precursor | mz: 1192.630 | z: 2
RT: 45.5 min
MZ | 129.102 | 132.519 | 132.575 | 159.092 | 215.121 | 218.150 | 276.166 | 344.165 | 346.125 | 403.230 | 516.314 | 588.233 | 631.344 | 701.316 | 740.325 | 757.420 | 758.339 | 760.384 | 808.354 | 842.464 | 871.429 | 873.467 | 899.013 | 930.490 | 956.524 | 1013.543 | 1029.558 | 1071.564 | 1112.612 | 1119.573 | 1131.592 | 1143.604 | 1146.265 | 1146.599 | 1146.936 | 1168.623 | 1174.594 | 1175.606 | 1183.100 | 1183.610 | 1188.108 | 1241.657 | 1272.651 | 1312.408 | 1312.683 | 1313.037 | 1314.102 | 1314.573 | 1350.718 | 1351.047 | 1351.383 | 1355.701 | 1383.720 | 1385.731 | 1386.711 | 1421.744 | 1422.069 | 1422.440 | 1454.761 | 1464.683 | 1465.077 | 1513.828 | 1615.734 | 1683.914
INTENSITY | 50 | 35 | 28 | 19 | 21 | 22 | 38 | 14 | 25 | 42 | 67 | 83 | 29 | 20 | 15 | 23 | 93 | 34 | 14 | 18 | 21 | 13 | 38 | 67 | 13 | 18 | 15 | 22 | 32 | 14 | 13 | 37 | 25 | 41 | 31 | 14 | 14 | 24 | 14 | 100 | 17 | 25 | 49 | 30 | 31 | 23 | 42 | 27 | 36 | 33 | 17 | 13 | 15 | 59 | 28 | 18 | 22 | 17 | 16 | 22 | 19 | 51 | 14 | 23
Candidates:
- (+26.02)-CITEDLGIKLENVGIEDLGQAK (leaning, 70%)
Neutral mass: 2383.245 Da
Peak identities: y1-H2O+ 129.10; a2+ 215.12; y2+ 218.15; b3+ 344.17; TED internal 346.13; y4+ 403.23; y5+ 516.31; b5+ 588.23; y6+ 631.34; b6+ 701.32; b7-H2O+ 740.33; y14++ 757.42; b7+ 758.34; y7+ 760.38; y16++ 842.46; b8+ 871.43; y8+ 873.47; y17++ 899.01; y9+ 930.49; y18++ 956.52; y10+ 1029.56; y20++ 1071.56; b10+ 1112.61; b21++ 1119.57; y11+ 1143.60; precursor-H2O++ 1183.61; b11+ 1241.66; y12+ 1272.65; b12+ 1355.70; y13+ 1385.73; b13+ 1454.76; y14+ 1513.83; y16+ 1683.91

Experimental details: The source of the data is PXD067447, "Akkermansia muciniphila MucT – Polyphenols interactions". Origin (species): Akkermansia muciniphila ATCC BAA-835. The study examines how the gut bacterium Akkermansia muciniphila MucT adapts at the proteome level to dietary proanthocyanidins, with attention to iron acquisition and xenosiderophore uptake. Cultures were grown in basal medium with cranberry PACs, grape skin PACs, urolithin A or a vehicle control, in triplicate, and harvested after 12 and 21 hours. Sample details: strain: MucT (ATCC BAA-835); material: cells; medium: basal medium; treatment: vehicle control; time: 21 h. The peptides result from digestion with trypsin. Data were collected with HCD fragmentation on Orbitrap Exploris 480.